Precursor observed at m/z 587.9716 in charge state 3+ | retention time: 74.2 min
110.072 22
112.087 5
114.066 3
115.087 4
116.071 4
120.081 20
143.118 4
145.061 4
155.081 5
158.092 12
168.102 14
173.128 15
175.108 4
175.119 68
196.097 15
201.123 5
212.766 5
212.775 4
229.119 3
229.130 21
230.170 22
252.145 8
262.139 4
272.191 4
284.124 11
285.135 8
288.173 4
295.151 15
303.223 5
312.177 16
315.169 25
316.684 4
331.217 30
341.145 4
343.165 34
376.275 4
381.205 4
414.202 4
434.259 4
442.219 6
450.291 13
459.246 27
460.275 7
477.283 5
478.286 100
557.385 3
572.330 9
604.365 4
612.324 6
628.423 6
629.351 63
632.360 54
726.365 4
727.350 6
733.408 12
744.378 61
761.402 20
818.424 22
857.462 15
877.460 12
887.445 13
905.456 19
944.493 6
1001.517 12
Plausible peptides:
1. [TMT6plex]-TFPGEGSLDGLFHR (99%)
Modifications: a TMT 6/10/11-plex tag on the N-terminus | Chemical formula: C77[13C]4H121N20[15N]O23 | Theoretical neutral mass: 1760.9049 Da | Error: -6.7 ppm | Bonds covered: 12 of 13
Peak identities:
110.072 22 immonium H
112.087 5 immonium R-NH3
114.066 3 ?
115.087 4 ?
116.071 4 ?
120.081 20 immonium F
143.118 4 ?
145.061 4 int GS
155.081 5 int PG
158.092 12 y1-NH3
168.102 14 ?
173.128 15 int SL-CO
175.108 4 ?
175.119 68 y1
196.097 15 ?
201.123 5 int SL
212.766 5 ?
212.775 4 ?
229.119 3 int LD
229.130 21 ?
230.170 22 intact tag
252.145 8 ?
262.139 4 ?
272.191 4 ?
284.124 11 int PGE
285.135 8 int FH
288.173 4 ?
295.151 15 y2-NH3
303.223 5 a1
312.177 16 y2
315.169 25 ?
316.684 4 ?
331.217 30 b1
341.145 4 int PGEG
343.165 34 ?
376.275 4 ?
381.205 4 ?
414.202 4 ?
434.259 4 ?
442.219 6 y3-NH3
450.291 13 a2
459.246 27 y3
460.275 7 b2-H2O
477.283 5 ?
478.286 100 b2
557.385 3 ?
572.330 9 y4
604.365 4 a4
612.324 6 y5-NH3
628.423 6 ?
629.351 63 y5
632.360 54 b4
726.365 4 y6-H2O
727.350 6 y6-NH3
733.408 12 a5
744.378 61 y6
761.402 20 b5
818.424 22 b6
857.462 15 y7
877.460 12 a7
887.445 13 b7-H2O
905.456 19 b7
944.493 6 y8
1001.517 12 y9

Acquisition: Origin (species): Equus caballus. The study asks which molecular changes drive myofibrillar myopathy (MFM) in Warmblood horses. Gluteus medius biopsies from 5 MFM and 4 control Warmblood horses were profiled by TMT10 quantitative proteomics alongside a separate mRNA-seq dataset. Sample details: strain: Warmblood; material: gluteus medius muscle; mixed groups: myofibrillar myopathy and control horses in one TMT10 set; extract: RIPA buffer protein extract, tryptic peptides. Peptides were generated by digestion with trypsin. Acquired on Q Exactive HF.